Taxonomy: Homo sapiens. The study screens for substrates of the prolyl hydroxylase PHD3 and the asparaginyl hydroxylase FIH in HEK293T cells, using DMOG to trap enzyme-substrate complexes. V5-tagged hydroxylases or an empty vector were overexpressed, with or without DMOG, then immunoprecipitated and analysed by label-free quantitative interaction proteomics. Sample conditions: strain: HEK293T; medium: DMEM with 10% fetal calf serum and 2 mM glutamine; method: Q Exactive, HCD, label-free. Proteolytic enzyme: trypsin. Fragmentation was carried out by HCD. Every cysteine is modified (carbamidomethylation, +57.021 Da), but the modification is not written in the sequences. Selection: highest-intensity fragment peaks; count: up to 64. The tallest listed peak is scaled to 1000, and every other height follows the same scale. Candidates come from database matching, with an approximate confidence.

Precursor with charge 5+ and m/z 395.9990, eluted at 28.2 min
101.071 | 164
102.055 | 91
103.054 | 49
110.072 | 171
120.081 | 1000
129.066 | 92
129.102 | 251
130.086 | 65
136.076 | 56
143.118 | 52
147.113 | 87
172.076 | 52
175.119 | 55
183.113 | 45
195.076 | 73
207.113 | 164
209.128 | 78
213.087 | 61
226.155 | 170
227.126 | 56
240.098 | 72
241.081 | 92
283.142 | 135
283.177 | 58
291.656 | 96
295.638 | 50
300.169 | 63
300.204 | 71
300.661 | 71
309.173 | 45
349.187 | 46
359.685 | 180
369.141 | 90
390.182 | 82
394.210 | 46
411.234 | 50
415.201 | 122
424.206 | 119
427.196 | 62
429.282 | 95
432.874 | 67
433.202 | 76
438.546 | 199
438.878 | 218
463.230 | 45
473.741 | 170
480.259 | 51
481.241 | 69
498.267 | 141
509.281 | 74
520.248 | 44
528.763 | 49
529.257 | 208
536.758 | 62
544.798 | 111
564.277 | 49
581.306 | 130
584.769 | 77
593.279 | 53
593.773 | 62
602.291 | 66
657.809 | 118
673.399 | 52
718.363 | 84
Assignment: KPGQSFQEQVEHYRDK - 0.99
PTMs: none
Precursor mass error: +1.9 ppm
Matched intensity: 60%
Measured neutral mass: 1974.959 Da
Residues whose order the peaks leave open: K1-P2, F6-Q7, E8-Q9, R14-D15
Peak annotations: 147.113 y1; 581.306 y4; 718.363 y5; 359.685 y5 2+; 424.206 y6 2+; 283.142 y6 3+; 473.741 y7 2+; 602.291 y9 2+; 226.155 b2; 283.177 b3; 411.234 b4; 498.267 b5; 520.248 b13 3+; 129.102 y1-H2O; 130.086 y1-NH3; 564.277 y4-NH3; 415.201 y6-H2O 2+; 528.763 y8-H2O 2+; 529.257 y8-NH3 2+; 593.773 y9-NH3 2+; 657.809 y10-NH3 2+; 209.128 b2-NH3; 394.210 b4-NH3; 480.259 b5-H2O; 481.241 b5-NH3; 101.071 Imm-Q; 102.055 Imm-E; 110.072 Imm-H; 120.081 Imm-F; 136.076 Imm-Y